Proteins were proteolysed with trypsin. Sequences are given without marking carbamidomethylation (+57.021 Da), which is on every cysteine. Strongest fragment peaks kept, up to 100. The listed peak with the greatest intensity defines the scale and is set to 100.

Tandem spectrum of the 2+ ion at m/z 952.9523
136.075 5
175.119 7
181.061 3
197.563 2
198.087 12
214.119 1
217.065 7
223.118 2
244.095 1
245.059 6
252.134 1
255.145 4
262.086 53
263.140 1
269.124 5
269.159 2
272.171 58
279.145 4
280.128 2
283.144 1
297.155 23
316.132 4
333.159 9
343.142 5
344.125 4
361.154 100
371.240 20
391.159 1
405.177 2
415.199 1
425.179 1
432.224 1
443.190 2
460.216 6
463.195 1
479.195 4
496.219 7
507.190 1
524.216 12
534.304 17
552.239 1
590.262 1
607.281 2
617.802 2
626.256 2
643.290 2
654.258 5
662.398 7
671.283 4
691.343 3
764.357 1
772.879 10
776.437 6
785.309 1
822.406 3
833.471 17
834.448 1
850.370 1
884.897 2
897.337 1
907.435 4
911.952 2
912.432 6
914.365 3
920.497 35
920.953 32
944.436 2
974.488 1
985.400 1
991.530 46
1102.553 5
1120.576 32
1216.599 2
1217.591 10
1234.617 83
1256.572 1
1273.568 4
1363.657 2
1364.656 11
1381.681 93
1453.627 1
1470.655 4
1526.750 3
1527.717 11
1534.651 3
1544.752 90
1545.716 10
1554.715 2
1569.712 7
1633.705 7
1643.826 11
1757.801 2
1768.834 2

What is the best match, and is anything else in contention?
M[Oxidation]NVYFNEASGNKYVPR
Reliability: very strong, 99%

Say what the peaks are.
- 136.075: imm(Y)
- 175.119: y1
- 198.087: b2-CH4SO
- 214.119: internal-NV
- 244.095: internal-NE
- 245.059: b2-NH3
- 255.145: y2-NH3
- 262.086: b2
- 263.140: internal-VY
- 272.171: y2
- 297.155: b3-CH4SO
- 333.159: a3
- 343.142: b3-H2O
- 344.125: b3-NH3
- 361.154: b3
- 371.240: y3
- 391.159: internal-FNE
- 425.179: internal-YFN
- 460.216: b4-CH4SO
- 496.219: a4
- 507.190: b4-NH3
- 524.216: b4
- 534.304: y4
- 617.802: y11++
- 643.290: a5
- 654.258: b5-NH3
- 662.398: y5
- 671.283: b5
- 691.343: y12++
- 764.357: y13-NH3++
- 772.879: y13++
- 776.437: y6
- 822.406: y14++
- 833.471: y7
- 850.370: b7-CH4SO
- 897.337: b7-NH3
- 914.365: b7
- 920.497: y8
- 920.953: precursor-CH4SO++
- 944.436: precursor-NH3++
- 974.488: y9-NH3
- 985.400: b8
- 991.530: y9
- 1102.553: y10-H2O
- 1120.576: y10
- 1216.599: y11-H2O
- 1217.591: y11-NH3
- 1234.617: y11
- 1363.657: y12-H2O
- 1364.656: y12-NH3
- 1381.681: y12
- 1470.655: b13-CH4SO
- 1526.750: y13-H2O
- 1527.717: y13-NH3
- 1534.651: b13
- 1544.752: y13
- 1633.705: b14
- 1643.826: y14

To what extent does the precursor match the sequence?
Using the theoretical m/z of 952.9516, one obtains an error of +0.7 ppm.

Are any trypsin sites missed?
The missed-cleavage count is 1, with no cut after K12.

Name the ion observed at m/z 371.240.
At m/z 371.240 the ion is y3, which denotes the last 3 residues (VPR), charge 1+.

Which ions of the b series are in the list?
b2, b3, b4, b5, b7, b8, b13 and b14.